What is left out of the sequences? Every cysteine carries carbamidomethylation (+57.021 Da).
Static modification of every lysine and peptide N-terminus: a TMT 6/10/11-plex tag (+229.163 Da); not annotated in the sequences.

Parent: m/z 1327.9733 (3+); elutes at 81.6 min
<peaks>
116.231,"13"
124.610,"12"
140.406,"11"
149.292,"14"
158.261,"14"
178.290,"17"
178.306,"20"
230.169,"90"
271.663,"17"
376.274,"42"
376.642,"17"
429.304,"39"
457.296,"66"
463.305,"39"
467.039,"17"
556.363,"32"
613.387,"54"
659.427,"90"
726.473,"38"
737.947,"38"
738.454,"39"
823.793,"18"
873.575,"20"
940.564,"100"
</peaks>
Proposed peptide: GGLVGLVDYPDDDEDDDEDEDKEDTLPVSK (fairly confident)
Elemental formula: C161[13C]12H268N35[15N]3O68 | Intensity explained: 78% | Bond coverage: 9 of 29 | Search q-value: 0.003 | Protein match: Serine/threonine-protein phosphatase 4 regulatory subunit 3A (Ppp4r3a, Q6P2K6) | Residues: 785-814 | Order not fixed by the main ion series: G1-L3, V7-D8, Y9-D21, K22-L26, P27-V28
Peak assignments:
376.274  y1
463.305  y2
659.427  y4
737.947  y9^2
457.296  b3
556.363  b4
613.387  b5
726.473  b6
940.564  b8
429.304  a3
230.169  whole tag
738.454  y9^2+i

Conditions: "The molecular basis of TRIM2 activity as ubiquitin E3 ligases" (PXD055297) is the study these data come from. The study covers Homo sapiens and Mus musculus. The sample: method: TMT isobaric labelling, high pH reversed-phase fractionation, nanoLC-MS/MS DDA; fraction: fraction 10. Protease: trypsin. Fragmented by HCD.